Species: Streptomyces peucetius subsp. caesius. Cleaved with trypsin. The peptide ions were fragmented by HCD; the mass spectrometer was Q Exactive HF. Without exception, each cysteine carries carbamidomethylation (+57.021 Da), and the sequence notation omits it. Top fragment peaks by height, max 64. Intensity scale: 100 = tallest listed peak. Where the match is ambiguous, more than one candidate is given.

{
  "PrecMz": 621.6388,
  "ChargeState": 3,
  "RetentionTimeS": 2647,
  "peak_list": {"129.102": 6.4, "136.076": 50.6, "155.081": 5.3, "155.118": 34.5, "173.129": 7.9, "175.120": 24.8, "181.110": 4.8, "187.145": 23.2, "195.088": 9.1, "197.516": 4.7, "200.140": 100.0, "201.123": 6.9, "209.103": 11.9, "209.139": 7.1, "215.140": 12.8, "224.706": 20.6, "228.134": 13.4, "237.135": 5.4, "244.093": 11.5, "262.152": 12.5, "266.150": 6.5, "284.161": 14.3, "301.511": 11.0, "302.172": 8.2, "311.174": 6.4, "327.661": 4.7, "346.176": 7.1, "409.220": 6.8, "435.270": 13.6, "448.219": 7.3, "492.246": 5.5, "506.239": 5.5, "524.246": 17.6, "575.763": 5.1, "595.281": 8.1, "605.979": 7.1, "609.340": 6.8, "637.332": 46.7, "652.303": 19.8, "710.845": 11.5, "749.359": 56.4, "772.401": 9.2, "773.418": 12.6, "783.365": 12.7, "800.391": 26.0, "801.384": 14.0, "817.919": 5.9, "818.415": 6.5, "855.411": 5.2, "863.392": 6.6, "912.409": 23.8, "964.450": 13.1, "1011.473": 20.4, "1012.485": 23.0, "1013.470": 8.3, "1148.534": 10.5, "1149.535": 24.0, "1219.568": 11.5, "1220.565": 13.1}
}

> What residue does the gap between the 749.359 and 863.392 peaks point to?
gap=114.033; residue=asparagine (N); residue mass=114.043

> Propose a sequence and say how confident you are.
HGSLELYVTNPGFSGER
Estimated probability: 99%

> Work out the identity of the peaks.
136.076 immonium Y
175.120 y1+
195.088 b2+
448.219 y4+
506.239 b5-H2O+
524.246 b5+
595.281 y5+
609.340 a6+
637.332 b6+
652.303 y6+
749.359 y7+
772.401 a7+
800.391 b7+
863.392 y8+
964.450 y9+